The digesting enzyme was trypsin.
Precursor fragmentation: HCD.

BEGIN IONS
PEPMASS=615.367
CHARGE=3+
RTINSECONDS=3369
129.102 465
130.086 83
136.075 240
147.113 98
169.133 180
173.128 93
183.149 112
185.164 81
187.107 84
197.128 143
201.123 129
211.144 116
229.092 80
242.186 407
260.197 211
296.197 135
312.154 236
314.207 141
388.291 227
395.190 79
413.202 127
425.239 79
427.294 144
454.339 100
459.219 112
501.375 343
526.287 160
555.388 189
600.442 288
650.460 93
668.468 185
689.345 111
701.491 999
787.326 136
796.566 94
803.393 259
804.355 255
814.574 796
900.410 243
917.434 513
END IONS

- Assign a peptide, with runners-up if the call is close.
  * IPVDTYNNILTVLKLK (almost certain, 98%)

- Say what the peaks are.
  y1 +K = 147.113 | y2 +L = 260.197 | y3 +K = 388.291 | y4 +L = 501.375 | y5 +V = 600.442 | y6 +T = 701.491 | y7 +L = 814.574 | b2 +IP = 211.144 | b4 +VD = 425.239 | b5 +T = 526.287 | b6 +Y = 689.345 | b7 +N = 803.393 | b8 +N = 917.434 | y1-H2O = 129.102 | y1-NH3 = 130.086 | y2-H2O = 242.186 | y7-H2O = 796.566 | b8-NH3 = 900.410 | a2 = 183.149 | int(PV-CO) = 169.133 | int(TV-CO) = 173.128 | int(PV) = 197.128 | int(TV) = 201.123 | int(NN) = 229.092 | int(LTV-H2O) = 296.197 | int(PVD) = 312.154 | int(LTV) = 314.207 | int(PVDT) = 413.202 | int(ILTV) = 427.294 | int(VLKL) = 454.339 | immonium Y = 136.075

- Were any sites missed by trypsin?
  The enzyme failed to cut after K14, giving a count of 1.

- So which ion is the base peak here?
  The ion observed at m/z 701.491 is y6. It represents the last 6 residues (TVLKLK), charge 1+.